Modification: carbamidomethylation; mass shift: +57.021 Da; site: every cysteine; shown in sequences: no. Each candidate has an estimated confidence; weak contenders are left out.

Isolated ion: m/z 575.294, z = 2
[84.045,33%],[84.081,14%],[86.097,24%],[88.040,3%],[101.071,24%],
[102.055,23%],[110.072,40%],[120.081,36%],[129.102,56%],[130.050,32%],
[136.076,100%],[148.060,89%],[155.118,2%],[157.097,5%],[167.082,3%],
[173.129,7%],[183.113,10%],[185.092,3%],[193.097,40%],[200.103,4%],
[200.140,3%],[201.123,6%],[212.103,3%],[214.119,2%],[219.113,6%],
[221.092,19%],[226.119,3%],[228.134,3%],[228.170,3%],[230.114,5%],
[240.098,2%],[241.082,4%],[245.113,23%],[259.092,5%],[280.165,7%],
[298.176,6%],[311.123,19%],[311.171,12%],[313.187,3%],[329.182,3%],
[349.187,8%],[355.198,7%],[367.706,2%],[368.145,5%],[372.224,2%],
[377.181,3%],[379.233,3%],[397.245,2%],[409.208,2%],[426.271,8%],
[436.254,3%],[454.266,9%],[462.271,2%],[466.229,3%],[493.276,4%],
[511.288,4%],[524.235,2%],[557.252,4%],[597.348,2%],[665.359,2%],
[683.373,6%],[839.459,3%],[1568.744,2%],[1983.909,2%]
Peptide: VTQPSLGVGYE
ID confidence: 99%
Lower-ranked matches: nothing close
Modifications: none
Theoretical neutral mass: 1148.5714 Da
Cleavages seen: 7 of 10
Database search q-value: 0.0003
From protein: 5-hydroxymethyl-dUMP N-hydrolase (DNPH1, O43598)
Assigned peaks:
Imm-E-H2O	84.045
Imm-L/I	86.097
Imm-Q	101.071
Imm-E	102.055
internal GV-CO	129.102
y1-H2O	130.050
Imm-Y	136.076
y1	148.060
internal GV	157.097
internal PS-H2O	167.082
a2	173.129
b2-H2O	183.113
internal PS	185.092
internal GY-CO	193.097
b2	201.123
internal TQ-H2O	212.103
internal GVG	214.119
internal GY	221.092
internal QP	226.119
internal TQ	230.114
internal PSL-H2O	280.165
internal PSL	298.176
y2	311.123
b3-H2O	311.171
b3	329.182
internal PSLG	355.198
y3	368.145
internal GVGY	377.181
b4-NH3	409.208
internal PSLGV	454.266
internal PSLGVG	511.288
y5	524.235
b7-H2O	665.359
b7	683.373
b9	839.459

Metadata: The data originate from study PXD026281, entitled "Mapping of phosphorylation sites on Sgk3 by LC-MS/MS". Species sampled: Homo sapiens. Sample conditions: strain: HEK 293T cells (expression host); material: purified recombinant Sgk3 protein; extract: GluC digest. The digesting enzyme was Glu-C. The instrument used was Q Exactive. Fragment m/z values are singly charged equivalents where a charge could be assigned, and as recorded otherwise.